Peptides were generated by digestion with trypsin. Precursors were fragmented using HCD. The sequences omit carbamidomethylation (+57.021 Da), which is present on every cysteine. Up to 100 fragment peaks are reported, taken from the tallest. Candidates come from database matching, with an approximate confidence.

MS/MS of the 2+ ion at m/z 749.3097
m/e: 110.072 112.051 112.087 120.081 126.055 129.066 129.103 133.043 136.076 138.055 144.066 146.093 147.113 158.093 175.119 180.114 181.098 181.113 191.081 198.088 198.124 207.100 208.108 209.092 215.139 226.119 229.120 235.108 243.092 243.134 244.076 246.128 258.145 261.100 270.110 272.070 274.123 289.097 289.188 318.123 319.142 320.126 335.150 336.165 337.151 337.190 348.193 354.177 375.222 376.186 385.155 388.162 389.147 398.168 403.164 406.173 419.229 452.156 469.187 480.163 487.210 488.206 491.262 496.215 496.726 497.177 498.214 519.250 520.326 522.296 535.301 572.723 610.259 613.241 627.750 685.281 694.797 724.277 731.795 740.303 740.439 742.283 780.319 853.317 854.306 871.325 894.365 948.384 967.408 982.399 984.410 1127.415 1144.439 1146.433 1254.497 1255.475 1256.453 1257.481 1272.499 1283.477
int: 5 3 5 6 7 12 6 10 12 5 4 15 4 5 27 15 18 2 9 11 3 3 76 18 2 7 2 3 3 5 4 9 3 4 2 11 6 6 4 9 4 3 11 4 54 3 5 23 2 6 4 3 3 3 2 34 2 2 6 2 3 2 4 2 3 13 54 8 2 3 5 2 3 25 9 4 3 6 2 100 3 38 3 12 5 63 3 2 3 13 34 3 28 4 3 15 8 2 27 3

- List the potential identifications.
  #1 QPQCLEEDYCR	0.99

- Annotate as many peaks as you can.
  112.087: Imm-R-NH3; 133.043: Imm-C(cam); 136.076: Imm-Y; 158.093: y1-NH3; 175.119: y1; 198.124: a2; 208.108: b2-H2O; 209.092: b2-NH3; 215.139: int LE-CO; 226.119: b2; 243.134: int LE; 246.128: int CL-CO; 261.100: int QC-CO; 274.123: int CL; 289.097: int QC; 318.123: y2-NH3; 335.150: y2; 336.165: b3-H2O; 337.151: b3-NH3; 354.177: b3; 385.155: int CLE-H2O; 403.164: int CLE; 497.177: b4-NH3; 498.214: y3; 572.723: y8 2+; 613.241: y4; 627.750: y9-H2O 2+; 685.281: y10 2+; 724.277: y5-H2O; 740.303: precursor-H2O 2+; 742.283: y5; 853.317: y6-H2O; 854.306: y6-NH3; 871.325: y6; 982.399: b8-H2O; 984.410: y7; 1127.415: y8-NH3; 1144.439: y8; 1146.433: b9-NH3; 1254.497: y9-H2O; 1255.475: y9-NH3; 1272.499: y9

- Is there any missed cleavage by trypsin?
  Missed cleavages: none.

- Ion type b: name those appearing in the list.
  b2 and b3.

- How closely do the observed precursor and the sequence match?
  The error is +1.6 ppm relative to the theoretical m/z of 749.3085.

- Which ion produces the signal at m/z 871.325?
  The m/z 871.325 peak is y6, meaning the last 6 residues (EEDYCR), charge 1+.